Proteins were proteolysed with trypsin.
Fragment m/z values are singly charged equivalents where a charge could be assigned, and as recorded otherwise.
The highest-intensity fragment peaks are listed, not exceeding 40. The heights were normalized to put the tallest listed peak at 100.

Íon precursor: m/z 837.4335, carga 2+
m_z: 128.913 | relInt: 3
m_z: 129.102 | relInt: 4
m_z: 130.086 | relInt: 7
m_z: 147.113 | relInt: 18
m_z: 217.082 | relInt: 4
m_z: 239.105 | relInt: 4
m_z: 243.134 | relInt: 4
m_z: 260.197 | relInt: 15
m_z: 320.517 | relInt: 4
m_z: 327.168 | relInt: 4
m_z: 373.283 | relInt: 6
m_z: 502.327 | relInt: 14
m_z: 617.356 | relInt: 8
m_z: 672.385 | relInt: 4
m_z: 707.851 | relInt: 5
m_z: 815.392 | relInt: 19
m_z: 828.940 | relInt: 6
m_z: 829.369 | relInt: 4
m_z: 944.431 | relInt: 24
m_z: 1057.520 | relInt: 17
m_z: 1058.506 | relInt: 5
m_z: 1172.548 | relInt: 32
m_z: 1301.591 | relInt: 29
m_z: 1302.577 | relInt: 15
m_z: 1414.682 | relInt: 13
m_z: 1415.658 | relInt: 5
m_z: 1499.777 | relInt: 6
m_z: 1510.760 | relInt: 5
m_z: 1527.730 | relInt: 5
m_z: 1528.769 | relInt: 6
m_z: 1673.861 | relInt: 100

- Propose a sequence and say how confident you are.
  ELRSDVDELN[Deamidated]ELLK [confident, 99%]

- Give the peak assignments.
  m/z 129.102: y1-H2O
m/z 130.086: y1-NH3
m/z 147.113: y1
m/z 243.134: b2
m/z 260.197: y2
m/z 373.283: y3
m/z 502.327: y4
m/z 617.356: y5
m/z 707.851: b12(2+)
m/z 815.392: b7
m/z 944.431: b8
m/z 1057.520: b9
m/z 1172.548: b10
m/z 1301.591: b11
m/z 1414.682: b12
m/z 1673.861: p